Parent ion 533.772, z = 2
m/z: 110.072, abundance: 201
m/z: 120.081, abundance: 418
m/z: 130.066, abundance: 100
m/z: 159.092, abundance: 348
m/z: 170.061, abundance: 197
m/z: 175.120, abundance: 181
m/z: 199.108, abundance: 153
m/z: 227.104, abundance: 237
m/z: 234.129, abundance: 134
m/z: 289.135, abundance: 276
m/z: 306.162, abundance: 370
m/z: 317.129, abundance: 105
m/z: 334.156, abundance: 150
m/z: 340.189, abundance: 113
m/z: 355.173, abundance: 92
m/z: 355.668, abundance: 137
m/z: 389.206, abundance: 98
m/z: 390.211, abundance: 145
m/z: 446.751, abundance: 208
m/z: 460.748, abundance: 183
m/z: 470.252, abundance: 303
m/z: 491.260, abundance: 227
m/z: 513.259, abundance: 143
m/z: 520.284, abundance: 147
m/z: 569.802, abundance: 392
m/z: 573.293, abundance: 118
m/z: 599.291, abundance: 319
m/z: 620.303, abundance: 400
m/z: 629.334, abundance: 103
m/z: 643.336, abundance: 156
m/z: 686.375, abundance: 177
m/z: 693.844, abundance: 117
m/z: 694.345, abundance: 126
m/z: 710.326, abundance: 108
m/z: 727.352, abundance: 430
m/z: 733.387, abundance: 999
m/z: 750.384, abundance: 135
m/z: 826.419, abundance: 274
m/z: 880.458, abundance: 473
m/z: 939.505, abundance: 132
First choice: WFLETSQR
Match confidence: 0.99
Modifications: none
Molecular formula: C49H71N13O14
Calculated mass: 1065.5243 Da
Intensity explained: 41%
Backbone bonds with an ion: 6 of 7
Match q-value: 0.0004
Organism: Acididesulfobacillus acetoxydans
Stretches of unproven order: S6-Q7
Assignments: [(175.12, "y1"), (390.21, "y3"), (491.26, "y4"), (620.30, "y5"), (733.39, "y6"), (880.46, "y7"), (334.16, "b2"), (306.16, "a2"), (120.08, "imm. F"), (159.09, "imm. W")]
Further peaks fit a co-eluting peptide: IGAGHLHPHFAFVDPELVQESHAR [z=5] - y4 470.25, y5 599.29, b7 686.38, y6 727.35, y7 826.42, y8 939.51

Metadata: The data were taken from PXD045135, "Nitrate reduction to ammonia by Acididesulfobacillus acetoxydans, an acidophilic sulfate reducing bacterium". The sample comes from Acididesulfobacillus acetoxydans. Sample conditions: strain: DSM 29876; material: cells; medium: anoxic basal medium with glycerol and yeast extract; time: mid-exponential phase; treatment: nitrate as electron acceptor (20 mM nitrate). Digestion: trypsin. Instrument and fragmentation method: Orbitrap Exploris 480, HCD.